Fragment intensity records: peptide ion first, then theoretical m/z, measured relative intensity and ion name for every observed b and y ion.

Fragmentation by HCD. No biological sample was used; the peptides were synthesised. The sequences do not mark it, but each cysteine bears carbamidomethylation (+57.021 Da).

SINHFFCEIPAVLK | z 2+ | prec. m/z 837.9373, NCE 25
147.113 16 y1
201.123 3 b2
260.197 39 y2
315.166 2 b3
359.265 11 y3
430.302 3 y4
452.225 36 b4
518.221 6 b8++
527.355 78 y5
574.763 14 b9++
599.294 49 b5
612.328 1 y10++
623.290 12 b10++
640.439 14 y6
658.808 23 b11++
680.858 49 y11++
708.342 18 b12++
737.879 79 y12++
746.362 19 b6
769.482 7 y7
794.421 2 y13++
906.393 8 b7
929.512 25 y8
1035.435 30 b8
1076.581 69 y9
1148.519 100 b9
1223.649 50 y10
1245.572 2 b10
1316.609 17 b11
1360.708 10 y11
1415.678 27 b12
1474.751 2 y12
1528.762 13 b13

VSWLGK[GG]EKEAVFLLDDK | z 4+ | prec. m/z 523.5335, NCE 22
147.113 3 y1
187.108 6 b2
245.629 11 y4++
262.140 17 y2
302.171 16 y5++
373.187 13 b3
375.705 21 y6++
377.167 28 y3
447.910 4 b11+++
486.271 14 b4
490.251 100 y4
496.933 4 b12+++
534.628 2 b13+++
535.954 3 y13+++
543.293 2 b5
573.649 3 y14+++
603.335 52 y5
621.828 30 b10++
635.675 12 y15+++
653.848 2 y11++
664.686 11 y16+++
671.362 65 b11++
744.896 67 b12++
750.403 29 y6
801.438 19 b13++
859.970 5 y14++

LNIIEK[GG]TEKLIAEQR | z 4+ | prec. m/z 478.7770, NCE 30
175.119 6 y1
228.134 77 b2
252.132 6 y4++
303.178 35 y2
308.674 3 y5++
341.218 23 b3
365.216 1 y6++
429.264 6 y7++
432.220 35 y3
443.921 3 y10+++
454.302 4 b4
486.935 4 y11+++
493.785 6 y8++
494.296 3 b12+++
503.257 100 y4
524.630 13 y12+++
528.290 1 b8++
544.309 24 y9++
562.325 6 y13+++
583.345 4 b5
592.338 5 b9++
600.339 5 y14+++
616.341 35 y5
648.880 7 b10++
665.378 23 y10++
729.425 26 y6
729.899 63 y11++
786.441 74 y12++
842.983 3 y13++
857.520 5 y7
986.563 2 y8
1055.573 1 b8
1087.611 4 y9
1183.668 2 b9

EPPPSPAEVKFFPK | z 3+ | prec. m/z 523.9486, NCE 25
227.103 2 b2
244.166 4 y2
383.237 4 y6++
531.803 14 y9++
538.302 1 y4
575.319 8 y10++
623.845 41 y11++
672.372 100 y12++
1062.598 1 y9

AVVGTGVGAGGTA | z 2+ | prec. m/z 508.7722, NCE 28
171.113 100 b2
191.103 40 y2
248.124 5 y3
270.181 25 b3
305.146 5 y4
327.203 10 b4
376.183 4 y5
428.250 9 b5
433.204 36 y6
485.272 17 b6
532.273 4 y7
584.340 13 b7
589.294 13 y8
641.362 5 b8
690.342 5 y9
712.399 9 b9
747.363 12 y10
769.420 5 b10
826.442 12 b11
846.432 7 y11
927.489 5 b12

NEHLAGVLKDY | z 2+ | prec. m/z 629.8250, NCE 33
182.081 17 y1
244.093 10 b2
297.108 33 y2
381.152 92 b3
425.203 64 y3
481.775 2 b9++
494.236 52 b4
508.282 53 y9++
538.287 29 y4
539.288 76 b10++
565.273 38 b5
572.803 4 y10++
622.294 41 b6
637.356 4 y5
694.377 25 y6
721.363 100 b7
765.414 45 y7
834.447 67 b8
878.498 29 y8
962.542 4 b9
1015.557 18 y9
1077.569 3 b10

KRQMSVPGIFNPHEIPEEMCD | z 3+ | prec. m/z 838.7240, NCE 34
134.045 8 y1
285.203 3 b2
294.075 100 y2
425.116 10 y3
442.742 3 b8++
499.284 5 b9++
572.818 2 b10++
629.840 12 b11++
631.334 4 b5
678.366 4 b12++
730.403 36 b6
746.896 21 b13++
780.254 15 y6
811.417 68 b14++
867.959 57 b15++
884.477 6 b8
916.485 3 b16++
981.007 9 b17++
997.561 6 b9
1045.528 19 b18++
1111.048 7 b19++
1144.630 6 b10
1258.672 13 b11

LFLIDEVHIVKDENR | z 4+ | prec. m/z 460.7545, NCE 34
175.119 10 y1
261.160 37 b2
289.162 16 y2
331.167 2 y5++
337.517 4 y8+++
374.244 2 b3
380.701 2 y6++
418.204 25 y3
437.243 5 y7++
451.897 2 y11+++
505.773 57 y8++
533.231 22 y4
555.307 21 y9++
619.828 21 y10++
661.326 35 y5
677.341 100 y11++
733.884 53 y12++
760.395 70 y6
790.426 6 y13++
873.479 43 y7
1010.538 21 y8
1109.606 1 y9

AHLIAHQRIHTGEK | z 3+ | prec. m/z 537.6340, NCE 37
147.113 14 y1
209.103 100 b2
322.187 31 b3
333.177 11 y3
434.225 19 y4
435.271 5 b4
553.297 17 y9++
571.283 5 y5
588.815 20 y10++
645.357 31 y11++
701.899 37 y12++
968.527 6 y8
1176.623 9 y10

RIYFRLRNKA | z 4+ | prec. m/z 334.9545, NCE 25
270.192 67 b2
335.875 8 b7+++
373.889 100 b8+++
416.588 83 b9+++
433.256 17 b3
452.777 17 y7++
534.309 25 y8++
590.851 17 y9++

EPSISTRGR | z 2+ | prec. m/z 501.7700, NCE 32
175.119 4 y1
227.103 3 b2
232.140 3 y2
314.135 1 b3
388.722 5 y7++
437.249 100 y8++
576.321 4 y5
689.405 1 y6
776.437 3 y7
828.421 3 b8

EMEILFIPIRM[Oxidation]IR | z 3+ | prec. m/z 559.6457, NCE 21
261.090 4 b2
390.133 3 b3
401.242 9 y6++
457.784 18 y7++
503.217 2 b4
531.318 75 y8++
587.860 100 y9++
644.402 33 y10++
708.923 34 y11++